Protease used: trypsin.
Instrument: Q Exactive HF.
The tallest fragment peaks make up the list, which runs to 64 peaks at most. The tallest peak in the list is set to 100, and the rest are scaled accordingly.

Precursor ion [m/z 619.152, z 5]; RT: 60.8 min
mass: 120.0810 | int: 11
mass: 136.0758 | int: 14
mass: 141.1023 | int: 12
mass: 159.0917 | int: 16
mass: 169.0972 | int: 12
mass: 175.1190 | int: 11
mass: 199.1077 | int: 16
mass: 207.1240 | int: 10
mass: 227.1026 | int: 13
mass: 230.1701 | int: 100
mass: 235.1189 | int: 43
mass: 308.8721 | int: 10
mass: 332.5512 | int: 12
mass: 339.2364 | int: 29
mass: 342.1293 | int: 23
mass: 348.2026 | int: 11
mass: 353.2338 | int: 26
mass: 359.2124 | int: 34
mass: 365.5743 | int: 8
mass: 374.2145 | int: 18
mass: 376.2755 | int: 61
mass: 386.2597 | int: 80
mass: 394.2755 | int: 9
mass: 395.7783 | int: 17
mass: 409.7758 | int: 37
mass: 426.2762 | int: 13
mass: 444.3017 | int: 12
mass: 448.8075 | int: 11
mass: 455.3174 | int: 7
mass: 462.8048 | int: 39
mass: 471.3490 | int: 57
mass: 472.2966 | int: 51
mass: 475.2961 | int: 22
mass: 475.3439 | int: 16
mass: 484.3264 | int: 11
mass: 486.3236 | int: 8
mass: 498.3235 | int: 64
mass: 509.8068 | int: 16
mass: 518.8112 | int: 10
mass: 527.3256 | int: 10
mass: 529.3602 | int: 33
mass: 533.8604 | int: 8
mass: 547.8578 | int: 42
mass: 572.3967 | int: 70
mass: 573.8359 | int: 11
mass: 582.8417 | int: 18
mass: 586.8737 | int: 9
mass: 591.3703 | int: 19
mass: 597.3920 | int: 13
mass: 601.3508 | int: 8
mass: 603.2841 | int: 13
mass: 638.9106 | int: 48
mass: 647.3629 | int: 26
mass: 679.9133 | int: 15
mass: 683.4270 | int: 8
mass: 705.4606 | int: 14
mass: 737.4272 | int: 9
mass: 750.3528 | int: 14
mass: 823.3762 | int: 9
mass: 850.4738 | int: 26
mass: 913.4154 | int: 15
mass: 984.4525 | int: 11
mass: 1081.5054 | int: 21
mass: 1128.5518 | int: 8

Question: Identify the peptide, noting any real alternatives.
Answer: IK(+229.16)PHLMSQEVPEDWDK(+229.16)QPVK(+229.16)
Estimated confidence: very strong

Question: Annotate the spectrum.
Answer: imm(W) at 159.0917, cleaved tag at 230.1701, PED internal at 342.1293, PHL internal at 348.2026, b_4^2+ at 353.2338, y_1 at 376.2755, b_5^2+ at 409.7758, b_2 at 471.3490, b_6^2+ at 475.2961, y_2 at 475.3439, b_7-H2O^2+ at 509.8068, b_7^2+ at 518.8112, y_5^2+ at 529.3602, y_3 at 572.3967, b_8-H2O^2+ at 573.8359, b_8^2+ at 582.8417, y_6^2+ at 586.8737, DK(+229.16)Q internal at 601.3508, b_9^2+ at 647.3629, y_7^2+ at 679.9133, y_4-NH3 at 683.4270, b_4 at 705.4606, y_8^2+ at 737.4272, y_10^2+ at 850.4738

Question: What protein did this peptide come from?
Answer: Protein disulfide-isomerase (P4hb, P09103), residues 353 to 372.

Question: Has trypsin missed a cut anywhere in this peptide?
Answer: 1; cleavage was missed after K16.

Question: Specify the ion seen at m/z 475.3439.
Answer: The signal at m/z 475.3439 corresponds to y_2, namely the last 2 residues (VK), charge 1+.

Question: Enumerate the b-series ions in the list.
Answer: b2, b4, b5, b6, b7, b8 and b9.